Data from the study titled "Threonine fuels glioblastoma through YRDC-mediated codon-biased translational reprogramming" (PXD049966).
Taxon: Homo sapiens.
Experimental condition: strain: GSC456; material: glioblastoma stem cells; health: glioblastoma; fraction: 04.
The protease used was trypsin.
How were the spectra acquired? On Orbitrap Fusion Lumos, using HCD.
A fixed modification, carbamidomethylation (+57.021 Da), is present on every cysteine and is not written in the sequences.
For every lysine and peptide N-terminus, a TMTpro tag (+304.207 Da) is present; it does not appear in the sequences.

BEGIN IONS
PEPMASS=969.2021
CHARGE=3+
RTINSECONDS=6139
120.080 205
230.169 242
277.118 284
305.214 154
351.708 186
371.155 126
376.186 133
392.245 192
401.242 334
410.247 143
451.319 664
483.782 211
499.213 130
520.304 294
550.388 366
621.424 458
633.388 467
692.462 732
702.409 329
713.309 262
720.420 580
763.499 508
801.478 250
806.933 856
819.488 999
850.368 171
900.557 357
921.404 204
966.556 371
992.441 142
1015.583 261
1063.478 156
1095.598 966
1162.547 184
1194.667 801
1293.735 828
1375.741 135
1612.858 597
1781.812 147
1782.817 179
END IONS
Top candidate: SQLSVFEVVPGTDQVDHAAAVK (firm)
Theoretical neutral mass: 2904.5842 Da | Precursor mass error: +0.1 ppm | Share of listed intensity explained: 82% | Species: Homo sapiens | Order not fixed by the main ion series: P10-V15
Ions assigned:
120.080,immonium F
277.118,int. FE
305.214,intact tag
371.155,int. PGTD
376.186,int. VFE
392.245,b1
451.319,y1
499.213,int. PGTDQ
520.304,b2
550.388,y2
621.424,y3
633.388,b3
692.462,y4
702.409,b4-H2O
720.420,b4
763.499,y5
801.478,b5-H2O
806.933,y13^2
819.488,b5
900.557,y6
966.556,b6
1015.583,y7
1095.598,b7
1194.667,b8
1293.735,b9
1612.858,y13